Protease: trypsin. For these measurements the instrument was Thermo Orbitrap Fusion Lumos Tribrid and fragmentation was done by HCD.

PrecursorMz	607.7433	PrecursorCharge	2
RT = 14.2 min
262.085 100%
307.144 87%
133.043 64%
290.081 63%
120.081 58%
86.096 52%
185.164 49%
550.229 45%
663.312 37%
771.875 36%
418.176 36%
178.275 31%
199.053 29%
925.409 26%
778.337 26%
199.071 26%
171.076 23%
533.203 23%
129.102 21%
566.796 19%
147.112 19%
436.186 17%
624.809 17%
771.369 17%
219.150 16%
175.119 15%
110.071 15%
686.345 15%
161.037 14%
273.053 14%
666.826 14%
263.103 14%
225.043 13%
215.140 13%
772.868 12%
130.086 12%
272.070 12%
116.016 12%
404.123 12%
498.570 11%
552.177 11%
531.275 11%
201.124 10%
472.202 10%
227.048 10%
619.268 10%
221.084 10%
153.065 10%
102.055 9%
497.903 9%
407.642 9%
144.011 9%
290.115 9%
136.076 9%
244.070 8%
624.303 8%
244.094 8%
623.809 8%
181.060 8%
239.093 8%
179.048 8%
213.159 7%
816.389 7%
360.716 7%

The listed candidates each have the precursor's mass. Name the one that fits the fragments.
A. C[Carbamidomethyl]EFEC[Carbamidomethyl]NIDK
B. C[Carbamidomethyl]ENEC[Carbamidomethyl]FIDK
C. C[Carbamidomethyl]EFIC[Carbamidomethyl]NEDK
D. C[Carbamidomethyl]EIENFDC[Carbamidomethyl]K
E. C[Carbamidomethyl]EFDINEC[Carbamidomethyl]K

E (C[Carbamidomethyl]EFDINEC[Carbamidomethyl]K). Counting the matched b and y ions gives 4 for A, 4 for B, 5 for C, 4 for D and 9 for E.

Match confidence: almost certain, 99%
Fragment matches: 86.096 imm(L/I), 102.055 imm(E), 120.081 imm(F), 129.102 y1-H2O, 130.086 y1-NH3, 133.043 a1, 147.112 y1, 244.094 internal NE, 262.085 a2, 263.103 internal FD, 272.070 b2-H2O, 290.081 b2, 290.115 y2-NH3, 307.144 y2, 404.123 internal NEC[Carbamidomethyl], 418.176 y3-H2O, 436.186 y3, 472.202 internal DINE, 533.203 y4-NH3, 550.229 y4, 552.177 b4, 663.312 y5, 778.337 y6, 925.409 y7